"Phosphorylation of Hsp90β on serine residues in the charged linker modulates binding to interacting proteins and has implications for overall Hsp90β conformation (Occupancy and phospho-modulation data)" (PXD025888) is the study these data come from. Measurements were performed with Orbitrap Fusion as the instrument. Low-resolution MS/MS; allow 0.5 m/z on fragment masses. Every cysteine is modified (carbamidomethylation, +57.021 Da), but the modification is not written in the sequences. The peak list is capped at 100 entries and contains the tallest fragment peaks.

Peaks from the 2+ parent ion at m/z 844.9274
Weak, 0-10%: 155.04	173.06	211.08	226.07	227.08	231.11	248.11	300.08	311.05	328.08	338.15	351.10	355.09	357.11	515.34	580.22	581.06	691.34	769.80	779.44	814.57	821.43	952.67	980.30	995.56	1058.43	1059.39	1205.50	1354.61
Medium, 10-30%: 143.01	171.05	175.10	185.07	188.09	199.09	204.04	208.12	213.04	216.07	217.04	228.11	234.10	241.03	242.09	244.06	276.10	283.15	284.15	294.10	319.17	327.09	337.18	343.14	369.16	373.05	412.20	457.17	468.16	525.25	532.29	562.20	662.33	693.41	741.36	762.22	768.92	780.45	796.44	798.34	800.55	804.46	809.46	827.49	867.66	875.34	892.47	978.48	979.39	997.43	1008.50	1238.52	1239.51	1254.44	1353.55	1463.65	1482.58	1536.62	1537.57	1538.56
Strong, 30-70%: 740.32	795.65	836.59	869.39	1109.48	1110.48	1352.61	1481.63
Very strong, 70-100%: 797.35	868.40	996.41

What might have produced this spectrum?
{"AK(+8.01)ENELQAGPWNTGR(+10.01)": "firm, 99%"}

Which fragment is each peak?
185.07,y1
208.12,b2
242.09,y2
319.17,b3-H2O
337.18,b3
343.14,y3
457.17,y4
562.20,b5-H2O
580.22,b5
693.41,b6
740.32,y6
797.35,y7
798.34,y7 13C
809.46,y14++
821.43,b7
868.40,y8
869.39,y8 13C
892.47,b8
979.39,y9-NH3
980.30,y9-NH3 13C
996.41,y9
997.43,y9 13C
1109.48,y10
1110.48,y10 13C
1238.52,y11
1239.51,y11 13C
1352.61,y12
1353.55,y12 13C
1463.65,y13-H2O
1481.63,y13
1482.58,y13 13C

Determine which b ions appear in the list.
b2, b3, b5, b6, b7 and b8.